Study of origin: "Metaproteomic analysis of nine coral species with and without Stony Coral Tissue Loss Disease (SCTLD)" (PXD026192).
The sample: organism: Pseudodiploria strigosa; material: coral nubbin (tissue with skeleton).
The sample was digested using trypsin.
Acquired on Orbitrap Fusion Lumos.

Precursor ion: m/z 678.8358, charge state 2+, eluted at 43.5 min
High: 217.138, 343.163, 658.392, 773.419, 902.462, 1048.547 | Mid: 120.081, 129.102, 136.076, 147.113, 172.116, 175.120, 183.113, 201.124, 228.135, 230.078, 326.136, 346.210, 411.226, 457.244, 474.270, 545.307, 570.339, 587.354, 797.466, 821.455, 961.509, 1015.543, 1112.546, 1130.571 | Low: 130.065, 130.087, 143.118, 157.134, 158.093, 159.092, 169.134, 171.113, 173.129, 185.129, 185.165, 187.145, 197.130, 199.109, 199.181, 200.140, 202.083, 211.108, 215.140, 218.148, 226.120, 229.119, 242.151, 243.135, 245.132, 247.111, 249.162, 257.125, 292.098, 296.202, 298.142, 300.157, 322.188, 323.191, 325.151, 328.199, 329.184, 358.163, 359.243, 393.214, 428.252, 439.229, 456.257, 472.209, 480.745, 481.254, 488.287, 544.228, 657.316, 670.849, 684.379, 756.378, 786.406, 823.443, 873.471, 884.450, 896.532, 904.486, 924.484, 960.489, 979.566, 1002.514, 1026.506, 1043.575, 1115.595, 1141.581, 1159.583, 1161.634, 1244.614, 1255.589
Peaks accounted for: 175.120 y1 +R; 359.243 y3 +IA; 488.287 y4 +E; 545.307 y5 +G; 658.392 y6 +L; 821.455 y7 +Y; 1112.546 y10 +SGM(ox); 245.132 b2 +MI; 158.093 y1-NH3; 961.509 y9-CH4SO; 1048.547 y10-CH4SO; 1161.634 y11-CH4SO; 217.138 a2; 292.098 int SGM(ox); 300.157 int LGE; 136.076 Y immonium
Best hit: MISGM(ox)YLGEIAR
Probability: 99%
Modified residues: oxidation on M5
Calculated monoisotopic mass: 1355.6577 Da
Error: -0.5 ppm
Explained intensity: 30%
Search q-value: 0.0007
Residues the ladder does not order: M1-I2, S3-M5, I10-A11